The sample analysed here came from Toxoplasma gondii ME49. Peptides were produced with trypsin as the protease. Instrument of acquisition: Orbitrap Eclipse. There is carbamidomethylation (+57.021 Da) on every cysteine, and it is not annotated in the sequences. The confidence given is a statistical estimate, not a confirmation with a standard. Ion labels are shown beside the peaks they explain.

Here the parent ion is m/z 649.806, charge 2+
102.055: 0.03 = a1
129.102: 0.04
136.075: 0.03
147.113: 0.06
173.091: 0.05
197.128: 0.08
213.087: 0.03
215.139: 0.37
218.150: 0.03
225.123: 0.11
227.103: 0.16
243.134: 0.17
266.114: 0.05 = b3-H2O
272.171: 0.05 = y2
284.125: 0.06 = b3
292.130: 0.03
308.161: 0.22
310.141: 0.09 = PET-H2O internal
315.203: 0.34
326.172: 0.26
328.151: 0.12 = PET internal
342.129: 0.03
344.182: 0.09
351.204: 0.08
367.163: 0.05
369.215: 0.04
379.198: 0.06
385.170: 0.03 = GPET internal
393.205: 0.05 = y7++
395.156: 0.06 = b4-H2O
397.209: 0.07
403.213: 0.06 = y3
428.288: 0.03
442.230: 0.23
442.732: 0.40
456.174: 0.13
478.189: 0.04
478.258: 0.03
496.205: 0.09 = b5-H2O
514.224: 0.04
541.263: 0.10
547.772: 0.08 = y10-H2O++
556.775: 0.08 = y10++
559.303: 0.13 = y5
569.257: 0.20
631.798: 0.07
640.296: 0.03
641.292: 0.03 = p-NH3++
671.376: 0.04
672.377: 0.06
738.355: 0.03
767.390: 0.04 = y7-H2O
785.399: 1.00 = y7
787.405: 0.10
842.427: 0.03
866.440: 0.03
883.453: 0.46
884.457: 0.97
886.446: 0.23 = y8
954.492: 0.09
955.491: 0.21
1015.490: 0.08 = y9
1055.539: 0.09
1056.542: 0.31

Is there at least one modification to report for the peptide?
No modification to report.

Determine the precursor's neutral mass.
Applying (m/z − 1.00728) × 2 yields 1297.597 Da.

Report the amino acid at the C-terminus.
Arginine (R).

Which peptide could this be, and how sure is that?
EGPETPEGVMPR [high, 99%]

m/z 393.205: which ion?
The peak at m/z 393.205 comes from y7++, that is, the last 7 residues (PEGVMPR), charge 2+.